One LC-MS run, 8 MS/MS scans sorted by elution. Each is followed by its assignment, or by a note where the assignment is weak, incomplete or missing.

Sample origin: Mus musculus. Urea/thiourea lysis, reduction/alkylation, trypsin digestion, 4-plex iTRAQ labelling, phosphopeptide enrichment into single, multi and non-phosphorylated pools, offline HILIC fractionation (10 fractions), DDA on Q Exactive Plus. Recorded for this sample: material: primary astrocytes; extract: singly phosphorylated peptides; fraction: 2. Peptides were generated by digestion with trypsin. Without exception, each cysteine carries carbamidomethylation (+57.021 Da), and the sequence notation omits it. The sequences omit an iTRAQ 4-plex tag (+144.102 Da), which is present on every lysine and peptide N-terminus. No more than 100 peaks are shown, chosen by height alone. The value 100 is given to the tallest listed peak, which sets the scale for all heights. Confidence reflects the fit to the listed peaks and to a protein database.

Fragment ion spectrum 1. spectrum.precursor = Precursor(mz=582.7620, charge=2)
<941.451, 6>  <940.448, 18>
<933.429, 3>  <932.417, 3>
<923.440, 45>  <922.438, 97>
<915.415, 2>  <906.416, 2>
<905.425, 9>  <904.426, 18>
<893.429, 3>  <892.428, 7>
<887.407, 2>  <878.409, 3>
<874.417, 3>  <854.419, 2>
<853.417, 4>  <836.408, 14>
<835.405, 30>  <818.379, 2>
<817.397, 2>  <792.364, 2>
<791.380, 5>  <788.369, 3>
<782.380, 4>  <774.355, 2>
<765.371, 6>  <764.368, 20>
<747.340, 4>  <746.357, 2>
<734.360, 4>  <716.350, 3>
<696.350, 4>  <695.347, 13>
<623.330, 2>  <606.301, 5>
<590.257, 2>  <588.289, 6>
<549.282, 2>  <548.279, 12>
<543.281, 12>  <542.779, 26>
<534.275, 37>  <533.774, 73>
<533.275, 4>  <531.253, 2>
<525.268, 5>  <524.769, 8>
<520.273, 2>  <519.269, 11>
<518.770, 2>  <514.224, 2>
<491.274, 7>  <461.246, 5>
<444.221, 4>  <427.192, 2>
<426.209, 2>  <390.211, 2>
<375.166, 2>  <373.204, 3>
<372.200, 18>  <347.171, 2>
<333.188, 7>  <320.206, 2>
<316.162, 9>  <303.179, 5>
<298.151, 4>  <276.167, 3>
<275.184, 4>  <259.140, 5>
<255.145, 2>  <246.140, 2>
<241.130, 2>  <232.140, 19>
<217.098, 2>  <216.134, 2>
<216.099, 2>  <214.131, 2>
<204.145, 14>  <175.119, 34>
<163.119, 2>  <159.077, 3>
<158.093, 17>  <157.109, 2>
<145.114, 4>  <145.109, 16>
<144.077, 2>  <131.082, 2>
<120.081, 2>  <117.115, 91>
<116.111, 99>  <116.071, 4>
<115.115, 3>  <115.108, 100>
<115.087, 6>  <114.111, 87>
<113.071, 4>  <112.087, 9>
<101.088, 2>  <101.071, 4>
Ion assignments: y1 175.119 | y2 276.167 | y3 333.188 | y4 461.246 | y5 548.279 | y6 695.347 | b1 232.140 | b2 303.179 | y1-H2O 157.109 | y1-NH3 158.093 | y2-NH3 259.140 | y3-NH3 316.162 | y4-NH3 444.221 | y5-NH3 531.253 | y7-H3PO4 764.368 | y8-H3PO4 835.405 | b3-H3PO4 372.200 | b4-H3PO4 519.269 | b5-H3PO4 606.301 | b6-H3PO4 734.360 | b7-H3PO4 791.380 | b8-H3PO4 892.428 | a1 204.145 | a2 275.184 | prec-H3PO4++ 533.774 | GT-CO internal 131.082 | GT internal 159.077 | SQ internal 216.099 | imm Q 101.071 | imm R-NH3 112.087 | imm F 120.081 | intact tag 145.109 | tag reporter 114.111 | tag reporter 115.108 | tag reporter 115.115 | tag reporter 116.111 | tag reporter 117.115 | b3-H3PO4 iso1 373.204 | b4-H3PO4 iso1 520.273 | prec-H3PO4++ iso1 534.275 | y5 iso1 549.282 | y6 iso1 696.350 | y7-H3PO4 iso1 765.371 | y8-H3PO4 iso1 836.408 | b8-H3PO4 iso1 893.429
ID: SAS[Phospho]FSQGTR [98%]
Calculated monoisotopic mass: 1163.5094 Da
Intensity explained: 69%
Cleavages seen: 8 of 8
Precursor neutral mass: 1163.509 Da

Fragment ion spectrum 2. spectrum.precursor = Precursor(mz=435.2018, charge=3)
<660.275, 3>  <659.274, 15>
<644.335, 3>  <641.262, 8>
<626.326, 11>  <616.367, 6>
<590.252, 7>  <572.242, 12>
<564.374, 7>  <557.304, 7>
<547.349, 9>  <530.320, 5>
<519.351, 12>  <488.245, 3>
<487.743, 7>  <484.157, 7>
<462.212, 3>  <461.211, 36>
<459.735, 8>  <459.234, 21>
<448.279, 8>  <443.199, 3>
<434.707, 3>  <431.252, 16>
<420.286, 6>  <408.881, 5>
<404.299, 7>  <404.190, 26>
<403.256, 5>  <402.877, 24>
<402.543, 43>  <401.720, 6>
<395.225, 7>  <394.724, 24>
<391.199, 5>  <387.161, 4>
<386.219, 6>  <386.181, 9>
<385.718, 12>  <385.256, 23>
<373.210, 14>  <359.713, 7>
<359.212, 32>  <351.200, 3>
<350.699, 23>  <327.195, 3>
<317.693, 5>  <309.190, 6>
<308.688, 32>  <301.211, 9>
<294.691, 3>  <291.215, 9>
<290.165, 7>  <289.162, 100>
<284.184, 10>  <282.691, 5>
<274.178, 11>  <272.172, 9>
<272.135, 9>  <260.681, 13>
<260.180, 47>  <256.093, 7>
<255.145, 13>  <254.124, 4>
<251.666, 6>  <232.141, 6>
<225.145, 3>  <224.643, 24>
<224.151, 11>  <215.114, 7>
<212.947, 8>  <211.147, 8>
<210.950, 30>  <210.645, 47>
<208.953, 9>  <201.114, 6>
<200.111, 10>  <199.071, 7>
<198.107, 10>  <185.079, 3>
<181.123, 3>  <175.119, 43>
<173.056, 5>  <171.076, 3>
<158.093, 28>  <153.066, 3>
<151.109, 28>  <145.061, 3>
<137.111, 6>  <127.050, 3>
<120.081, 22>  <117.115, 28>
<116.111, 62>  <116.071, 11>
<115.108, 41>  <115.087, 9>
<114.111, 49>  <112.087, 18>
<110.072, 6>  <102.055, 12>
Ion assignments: y1 175.119 | y2 232.141 | y3 289.162 | y4 404.190 | y5 461.211 | y6 590.252 | b1 301.211 | b1++ 151.109 | b2 448.279 | b2++ 224.643 | b3 547.349 | b3++ 274.178 | y1-NH3 158.093 | y2-NH3 215.114 | y3-NH3 272.135 | y4-H2O 386.181 | y4-NH3 387.161 | y5-H2O 443.199 | y6-H2O 572.242 | y7-H3PO4 659.274 | b2-NH3 431.252 | b3-NH3 530.320 | b4-H3PO4 616.367 | b4-H3PO4++ 308.688 | b5-H3PO4++ 373.210 | b6-H3PO4++ 401.720 | b7-H3PO4++ 459.234 | b8-H3PO4++ 487.743 | a2 420.286 | a3 519.351 | prec-H3PO4+++ 402.543 | GD-CO internal 145.061 | GD internal 173.056 | imm E 102.055 | imm R-NH3 112.087 | imm F 120.081 | tag reporter 114.111 | tag reporter 115.108 | tag reporter 116.111 | tag reporter 117.115 | b2++ iso1 225.145 | y3 iso1 290.165 | b4-H3PO4++ iso1 309.190 | prec-H3PO4+++ iso1 402.877 | b7-H3PO4++ iso1 459.735 | y5 iso1 462.212 | b8-H3PO4++ iso1 488.245 | y7-H3PO4 iso1 660.275
ID: RFVS[Phospho]EGDGGR [99%]
Calculated monoisotopic mass: 1302.5840 Da
Intensity explained: 62%
Cleavages seen: 9 of 9
Precursor neutral mass: 1302.584 Da

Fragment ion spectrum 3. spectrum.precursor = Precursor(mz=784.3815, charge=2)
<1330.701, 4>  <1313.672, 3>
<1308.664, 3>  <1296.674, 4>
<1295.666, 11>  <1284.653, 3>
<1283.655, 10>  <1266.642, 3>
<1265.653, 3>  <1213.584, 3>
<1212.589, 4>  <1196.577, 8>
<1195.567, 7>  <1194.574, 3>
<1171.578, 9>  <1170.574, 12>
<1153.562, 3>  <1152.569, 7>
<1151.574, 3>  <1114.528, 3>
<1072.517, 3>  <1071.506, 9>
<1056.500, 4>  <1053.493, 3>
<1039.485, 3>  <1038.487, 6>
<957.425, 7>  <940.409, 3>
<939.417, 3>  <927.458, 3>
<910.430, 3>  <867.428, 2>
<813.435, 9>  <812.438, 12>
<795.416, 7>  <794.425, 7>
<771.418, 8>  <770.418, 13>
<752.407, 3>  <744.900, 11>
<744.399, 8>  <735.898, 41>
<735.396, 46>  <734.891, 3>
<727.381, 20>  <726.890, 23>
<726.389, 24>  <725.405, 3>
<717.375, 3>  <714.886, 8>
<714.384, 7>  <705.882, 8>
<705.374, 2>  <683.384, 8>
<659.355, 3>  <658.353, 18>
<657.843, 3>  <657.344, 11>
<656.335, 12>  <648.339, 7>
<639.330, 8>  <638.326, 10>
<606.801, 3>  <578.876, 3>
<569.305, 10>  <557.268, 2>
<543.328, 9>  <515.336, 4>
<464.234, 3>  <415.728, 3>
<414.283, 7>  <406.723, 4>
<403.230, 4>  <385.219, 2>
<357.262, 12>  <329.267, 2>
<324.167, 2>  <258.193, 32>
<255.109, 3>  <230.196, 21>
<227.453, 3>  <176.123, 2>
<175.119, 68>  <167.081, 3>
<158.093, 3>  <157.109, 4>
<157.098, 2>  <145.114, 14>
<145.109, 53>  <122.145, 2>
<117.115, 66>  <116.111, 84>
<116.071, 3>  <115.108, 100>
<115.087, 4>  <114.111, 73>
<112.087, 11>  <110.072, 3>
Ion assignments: y1 175.119 | y3 403.230 | b1 258.193 | b2 357.262 | b3 414.283 | b4 543.328 | b5 658.353 | y1-H2O 157.109 | y1-NH3 158.093 | y3-H2O 385.219 | y6-H2O 725.405 | y6-NH3 726.389 | y7-H3PO4 812.438 | y7-H3PO4++ 406.723 | y8-H3PO4 927.458 | y8-H3PO4++ 464.234 | y9-H3PO4 1056.500 | y10-H3PO4++ 557.268 | y11-H3PO4 1212.589 | y11-H3PO4++ 606.801 | b6-H3PO4 727.381 | b11-H3PO4 1295.666 | b11-H3PO4++ 648.339 | a1 230.196 | a2 329.267 | prec-H3PO4++ 735.396 | VG internal 157.098 | PSRLD internal 569.305 | imm R-NH3 112.087 | intact tag 145.109 | tag reporter 114.111 | tag reporter 115.108 | tag reporter 116.111 | tag reporter 117.115 | y1 iso1 176.123 | b5 iso1 659.355 | prec-H3PO4++ iso1 735.898 | y7-H3PO4 iso1 813.435 | y11-H3PO4 iso1 1213.584 | b11-H3PO4 iso1 1296.674
ID: IVGEDS[Phospho]PSRLDR [98%]
Calculated monoisotopic mass: 1566.7525 Da
Intensity explained: 71%
Cleavages seen: 7 of 11
Precursor neutral mass: 1566.748 Da

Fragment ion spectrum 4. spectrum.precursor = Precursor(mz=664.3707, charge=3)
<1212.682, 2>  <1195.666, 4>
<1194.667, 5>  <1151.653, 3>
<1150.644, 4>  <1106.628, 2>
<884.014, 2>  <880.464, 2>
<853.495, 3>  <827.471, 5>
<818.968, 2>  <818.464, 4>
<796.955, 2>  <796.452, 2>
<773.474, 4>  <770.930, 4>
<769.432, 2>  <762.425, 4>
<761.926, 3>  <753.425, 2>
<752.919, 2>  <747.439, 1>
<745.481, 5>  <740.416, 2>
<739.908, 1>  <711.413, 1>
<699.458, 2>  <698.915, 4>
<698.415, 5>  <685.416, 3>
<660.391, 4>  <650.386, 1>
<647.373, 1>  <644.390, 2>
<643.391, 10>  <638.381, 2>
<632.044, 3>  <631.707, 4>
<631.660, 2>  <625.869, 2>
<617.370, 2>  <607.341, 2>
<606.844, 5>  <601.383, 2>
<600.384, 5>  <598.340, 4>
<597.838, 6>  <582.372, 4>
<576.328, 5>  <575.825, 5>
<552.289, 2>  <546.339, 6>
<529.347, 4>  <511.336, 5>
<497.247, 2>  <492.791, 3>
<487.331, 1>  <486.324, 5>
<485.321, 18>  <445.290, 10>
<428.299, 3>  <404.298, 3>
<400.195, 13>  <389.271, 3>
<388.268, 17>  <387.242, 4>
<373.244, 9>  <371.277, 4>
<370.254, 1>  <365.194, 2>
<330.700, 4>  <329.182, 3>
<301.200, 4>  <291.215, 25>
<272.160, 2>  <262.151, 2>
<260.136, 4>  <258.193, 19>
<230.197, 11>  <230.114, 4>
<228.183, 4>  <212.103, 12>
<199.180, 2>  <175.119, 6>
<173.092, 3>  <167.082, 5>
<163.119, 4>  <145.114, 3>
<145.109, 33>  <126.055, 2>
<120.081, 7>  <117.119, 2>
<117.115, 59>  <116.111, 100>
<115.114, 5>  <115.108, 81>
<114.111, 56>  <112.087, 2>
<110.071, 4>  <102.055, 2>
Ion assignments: y1 291.215 | y2 388.268 | y3 445.290 | y4 546.339 | y5 643.391 | b1 258.193 | b2 371.277 | b3 428.299 | b4 529.347 | b5 600.384 | b6 699.458 | y2-H2O 370.254 | y10-H3PO4 1194.667 | y10-H3PO4++ 597.838 | y11-H3PO4++ 647.373 | y14-H3PO4++ 761.926 | y15-H3PO4++ 818.464 | b4-H2O 511.336 | b5-H2O 582.372 | b11-H3PO4++ 625.869 | a1 230.197 | prec-H3PO4+++ 631.707 | GTA-H2O internal 212.103 | GTA internal 230.114 | IGT internal 272.160 | GTAV internal 329.182 | imm R-NH3 112.087 | intact tag 145.109 | tag reporter 114.111 | tag reporter 115.108 | tag reporter 115.114 | tag reporter 116.111 | tag reporter 117.115 | tag reporter 117.119 | y2 iso1 389.271 | y10-H3PO4++ iso1 598.340 | b5 iso1 601.383 | prec-H3PO4+++ iso1 632.044 | y5 iso1 644.390 | y14-H3PO4++ iso1 762.425 | y15-H3PO4++ iso1 818.968 | y10-H3PO4 iso1 1195.666
ID: LIGTAVPQRTS[Phospho]PTGPK [85%]; alternatively LIGTAVPQRT[Phospho]SPTGPK [15%]
Calculated monoisotopic mass: 1990.0856 Da
Intensity explained: 72%
Cleavages seen: 11 of 15
Precursor neutral mass: 1990.090 Da

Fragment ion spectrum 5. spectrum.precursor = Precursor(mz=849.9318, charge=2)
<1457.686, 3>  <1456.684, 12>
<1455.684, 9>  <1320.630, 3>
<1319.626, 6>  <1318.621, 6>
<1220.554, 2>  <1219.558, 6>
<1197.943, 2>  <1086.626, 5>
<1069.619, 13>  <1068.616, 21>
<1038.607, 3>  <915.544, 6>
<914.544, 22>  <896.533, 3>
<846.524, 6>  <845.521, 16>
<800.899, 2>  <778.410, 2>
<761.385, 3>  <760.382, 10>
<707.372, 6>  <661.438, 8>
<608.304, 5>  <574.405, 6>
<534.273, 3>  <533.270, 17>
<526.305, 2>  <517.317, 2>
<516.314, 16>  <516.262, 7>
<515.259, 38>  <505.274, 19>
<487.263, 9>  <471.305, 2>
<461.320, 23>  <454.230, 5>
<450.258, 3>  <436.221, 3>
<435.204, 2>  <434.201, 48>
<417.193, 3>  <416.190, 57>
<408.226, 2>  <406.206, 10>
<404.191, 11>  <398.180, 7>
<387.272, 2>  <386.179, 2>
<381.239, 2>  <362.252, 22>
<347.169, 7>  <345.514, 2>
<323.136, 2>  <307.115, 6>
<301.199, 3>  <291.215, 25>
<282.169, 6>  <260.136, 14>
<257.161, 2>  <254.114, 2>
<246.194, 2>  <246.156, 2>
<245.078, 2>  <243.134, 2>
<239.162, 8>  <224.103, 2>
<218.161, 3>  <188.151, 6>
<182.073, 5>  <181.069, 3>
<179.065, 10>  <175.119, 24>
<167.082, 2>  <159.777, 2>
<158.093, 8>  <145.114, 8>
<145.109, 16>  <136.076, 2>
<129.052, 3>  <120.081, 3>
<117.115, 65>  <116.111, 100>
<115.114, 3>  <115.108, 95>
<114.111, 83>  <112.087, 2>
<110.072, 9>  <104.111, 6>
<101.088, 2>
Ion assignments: y1 291.215 | y2 362.252 | y3 461.320 | y4 574.405 | y5 661.438 | y7 845.521 | b1 260.136 | b2 347.169 | b3 434.201 | b4 533.270 | y8-H3PO4 914.544 | y10-H3PO4 1068.616 | b3-H2O 416.190 | b4-H2O 515.259 | a3 406.206 | a4 505.274 | intact tag 145.109 | tag reporter 114.111 | tag reporter 115.108 | tag reporter 115.114 | tag reporter 116.111 | tag reporter 117.115 | b3-H2O iso1 417.193 | b3 iso1 435.204 | b4-H2O iso1 516.262 | b4 iso1 534.273 | y7 iso1 846.524 | y8-H3PO4 iso1 915.544 | y10-H3PO4 iso1 1069.619
ID: DSSVPGS[Phospho]PSSIVAK [99%]
Calculated monoisotopic mass: 1697.8481 Da
Intensity explained: 72%
Cleavages seen: 10 of 13
Precursor neutral mass: 1697.849 Da

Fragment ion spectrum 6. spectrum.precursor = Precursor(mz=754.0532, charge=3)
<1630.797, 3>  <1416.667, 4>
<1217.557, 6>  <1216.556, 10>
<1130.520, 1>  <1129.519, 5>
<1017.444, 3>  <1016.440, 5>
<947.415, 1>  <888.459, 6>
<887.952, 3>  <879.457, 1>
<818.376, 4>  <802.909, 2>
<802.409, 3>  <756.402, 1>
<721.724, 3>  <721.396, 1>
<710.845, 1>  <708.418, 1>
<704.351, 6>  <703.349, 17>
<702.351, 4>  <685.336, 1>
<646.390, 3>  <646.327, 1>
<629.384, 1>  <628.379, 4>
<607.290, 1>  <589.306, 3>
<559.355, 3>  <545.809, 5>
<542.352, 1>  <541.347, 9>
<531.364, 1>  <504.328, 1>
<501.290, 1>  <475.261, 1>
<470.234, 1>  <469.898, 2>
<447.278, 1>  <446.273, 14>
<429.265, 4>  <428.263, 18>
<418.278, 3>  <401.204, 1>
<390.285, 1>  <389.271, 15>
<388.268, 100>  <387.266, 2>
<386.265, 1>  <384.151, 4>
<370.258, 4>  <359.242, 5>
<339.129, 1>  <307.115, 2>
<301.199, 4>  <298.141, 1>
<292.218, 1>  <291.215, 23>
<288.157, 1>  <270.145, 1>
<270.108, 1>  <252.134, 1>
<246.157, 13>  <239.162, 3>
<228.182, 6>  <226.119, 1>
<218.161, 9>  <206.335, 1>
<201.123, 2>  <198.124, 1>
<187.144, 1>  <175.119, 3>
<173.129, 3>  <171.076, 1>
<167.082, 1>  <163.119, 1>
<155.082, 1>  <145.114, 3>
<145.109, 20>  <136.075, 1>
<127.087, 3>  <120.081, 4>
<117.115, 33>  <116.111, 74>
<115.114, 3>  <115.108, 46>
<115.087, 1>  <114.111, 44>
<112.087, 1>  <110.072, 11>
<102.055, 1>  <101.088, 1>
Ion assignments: y1 291.215 | y2 388.268 | y9++ 545.809 | b1 246.157 | b2 359.242 | b3 446.273 | b4 559.355 | b5 646.390 | y2-H2O 370.258 | y12-H3PO4++ 702.351 | y14-H3PO4++ 802.409 | b3-H2O 428.263 | b4-H2O 541.347 | b5-H2O 628.379 | b16-H3PO4++ 887.952 | a1 218.161 | a3 418.278 | a4 531.364 | prec-H3PO4+++ 721.396 | LS-CO internal 173.129 | LS internal 201.123 | SIS-H2O internal 270.145 | SIS internal 288.157 | KSD internal 475.261 | imm E 102.055 | intact tag 145.109 | tag reporter 114.111 | tag reporter 115.108 | tag reporter 115.114 | tag reporter 116.111 | tag reporter 117.115 | y1 iso1 292.218 | y2 iso1 389.271 | b3-H2O iso1 429.265 | b3 iso1 447.278 | b4-H2O iso1 542.352 | b5-H2O iso1 629.384 | y14-H3PO4++ iso1 802.909 | b16-H3PO4++ iso1 888.459
ID: TLSISLS[Phospho]EDGGGGKSDPK [90%]; alternatively TLSISLSEDGGGGKS[Phospho]DPK [5%]
Calculated monoisotopic mass: 2259.1361 Da
Intensity explained: 76%
Cleavages seen: 8 of 17
Precursor neutral mass: 2259.138 Da

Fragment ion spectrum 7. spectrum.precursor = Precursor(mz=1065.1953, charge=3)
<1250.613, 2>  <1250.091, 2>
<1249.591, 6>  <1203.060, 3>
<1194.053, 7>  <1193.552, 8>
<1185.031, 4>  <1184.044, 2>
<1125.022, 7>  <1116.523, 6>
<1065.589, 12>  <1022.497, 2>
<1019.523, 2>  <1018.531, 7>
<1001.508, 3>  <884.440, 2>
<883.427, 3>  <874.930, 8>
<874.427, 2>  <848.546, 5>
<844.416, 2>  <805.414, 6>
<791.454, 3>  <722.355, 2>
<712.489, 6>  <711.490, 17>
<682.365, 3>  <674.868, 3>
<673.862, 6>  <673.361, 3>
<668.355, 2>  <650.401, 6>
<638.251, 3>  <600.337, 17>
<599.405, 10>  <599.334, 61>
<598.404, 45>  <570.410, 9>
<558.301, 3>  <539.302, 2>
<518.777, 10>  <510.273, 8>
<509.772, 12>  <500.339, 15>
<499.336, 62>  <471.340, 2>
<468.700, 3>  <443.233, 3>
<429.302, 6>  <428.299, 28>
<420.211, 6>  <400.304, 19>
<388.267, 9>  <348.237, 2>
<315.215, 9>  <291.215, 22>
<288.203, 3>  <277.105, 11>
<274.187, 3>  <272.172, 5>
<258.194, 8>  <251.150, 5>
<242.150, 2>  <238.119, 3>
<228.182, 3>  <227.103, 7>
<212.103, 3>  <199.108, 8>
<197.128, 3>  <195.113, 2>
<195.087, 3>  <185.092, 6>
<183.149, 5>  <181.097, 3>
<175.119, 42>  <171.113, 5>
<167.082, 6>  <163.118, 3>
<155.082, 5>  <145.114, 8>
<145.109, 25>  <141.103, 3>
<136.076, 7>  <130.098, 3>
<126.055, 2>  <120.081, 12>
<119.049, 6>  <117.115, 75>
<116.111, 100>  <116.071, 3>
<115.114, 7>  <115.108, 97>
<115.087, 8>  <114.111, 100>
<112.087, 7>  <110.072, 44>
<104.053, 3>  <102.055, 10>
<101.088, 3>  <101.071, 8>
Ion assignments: y1 175.119 | y2 274.187 | y5 599.334 | y9 1116.523 | y12++ 722.355 | b1 258.194 | b2 315.215 | b3 428.299 | b4 499.336 | b5 598.404 | b6 711.490 | b7 848.546 | y6-H3PO4 668.355 | y7-H3PO4 805.414 | y9-H3PO4 1018.531 | y9-H3PO4++ 509.772 | y12-H3PO4++ 673.361 | y16-H3PO4++ 874.427 | y23-H3PO4++ 1249.591 | a3 400.304 | a4 471.340 | a5 570.410 | GI internal 171.113 | HG internal 195.087 | PP internal 195.113 | GIA internal 242.150 | IH internal 251.150 | imm Q 101.071 | imm E 102.055 | imm M 104.053 | imm H 110.072 | imm R-NH3 112.087 | intact tag 145.109 | tag reporter 114.111 | tag reporter 115.108 | tag reporter 115.114 | tag reporter 116.111 | tag reporter 117.115 | b3 iso1 429.302 | b4 iso1 500.339 | y9-H3PO4++ iso1 510.273 | b5 iso1 599.405 | y5 iso1 600.337 | b6 iso1 712.489 | y23-H3PO4++ iso1 1250.091
ID: LGIAVIHGEAQDAESDLVDGRHS[Phospho]PPMVR [99%]
Calculated monoisotopic mass: 3192.5509 Da
Intensity explained: 77%
Cleavages seen: 12 of 27
Precursor neutral mass: 3192.564 Da

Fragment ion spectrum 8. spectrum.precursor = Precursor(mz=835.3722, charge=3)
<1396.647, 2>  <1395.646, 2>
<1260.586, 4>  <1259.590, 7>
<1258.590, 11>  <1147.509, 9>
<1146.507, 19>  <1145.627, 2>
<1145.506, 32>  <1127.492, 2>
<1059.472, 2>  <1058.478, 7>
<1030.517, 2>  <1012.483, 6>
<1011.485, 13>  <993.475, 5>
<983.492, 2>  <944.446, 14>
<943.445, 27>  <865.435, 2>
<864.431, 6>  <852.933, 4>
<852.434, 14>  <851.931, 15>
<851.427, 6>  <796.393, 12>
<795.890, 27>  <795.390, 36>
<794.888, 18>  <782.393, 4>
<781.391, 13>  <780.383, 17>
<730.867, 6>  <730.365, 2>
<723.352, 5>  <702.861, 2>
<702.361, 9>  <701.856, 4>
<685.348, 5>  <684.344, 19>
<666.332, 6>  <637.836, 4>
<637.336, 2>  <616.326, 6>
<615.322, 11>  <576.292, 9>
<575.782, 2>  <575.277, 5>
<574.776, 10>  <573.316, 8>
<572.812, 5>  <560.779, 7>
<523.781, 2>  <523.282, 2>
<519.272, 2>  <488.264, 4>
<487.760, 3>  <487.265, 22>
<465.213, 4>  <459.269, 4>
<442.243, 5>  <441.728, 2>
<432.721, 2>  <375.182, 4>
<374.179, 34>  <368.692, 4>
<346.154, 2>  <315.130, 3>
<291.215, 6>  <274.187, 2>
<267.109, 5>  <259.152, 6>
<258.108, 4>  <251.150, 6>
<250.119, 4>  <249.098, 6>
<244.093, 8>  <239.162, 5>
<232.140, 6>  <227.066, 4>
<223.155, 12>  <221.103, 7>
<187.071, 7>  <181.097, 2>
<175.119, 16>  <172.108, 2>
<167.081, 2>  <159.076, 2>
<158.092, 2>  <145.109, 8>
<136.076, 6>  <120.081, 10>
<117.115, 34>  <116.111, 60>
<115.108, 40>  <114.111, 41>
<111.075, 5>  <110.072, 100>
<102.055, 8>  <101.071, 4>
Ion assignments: y1 175.119 | y2 232.140 | y5 519.272 | y6 576.292 | y8 780.383 | y9 943.445 | y10 1058.478 | y11 1145.506 | y12 1258.590 | y13 1395.646 | b1 259.152 | b2 374.179 | b3 487.265 | b4 615.322 | y1-NH3 158.092 | y3-NH3 346.154 | y11-H2O 1127.492 | b5-H3PO4 684.344 | b8-H3PO4 1011.485 | b9-H3PO4++ 574.776 | a3 459.269 | HI-CO internal 223.155 | EH-H2O internal 249.098 | HI internal 251.150 | EH internal 267.109 | PTEH internal 465.213 | imm Q 101.071 | imm E 102.055 | imm H 110.072 | imm F 120.081 | imm Y 136.076 | intact tag 145.109 | tag reporter 114.111 | tag reporter 115.108 | tag reporter 116.111 | tag reporter 117.115 | imm H iso1 111.075 | b2 iso1 375.182 | b3 iso1 488.264 | b9-H3PO4++ iso1 575.277 | b9-H3PO4++ iso2 575.782 | b4 iso1 616.326 | b5-H3PO4 iso1 685.348 | y8 iso1 781.391 | y8 iso2 782.393 | y9 iso1 944.446 | b8-H3PO4 iso1 1012.483 | y11 iso1 1146.507 | y11 iso2 1147.509 | y12 iso1 1259.590 | y12 iso2 1260.586 | y13 iso1 1396.647
ID: NDLQS[Phospho]PTEHISDYGFGGVMGR [60%]; alternatively NDLQSPT[Phospho]EHISDYGFGGVMGR [35%]
Precursor neutral mass: 2503.095 Da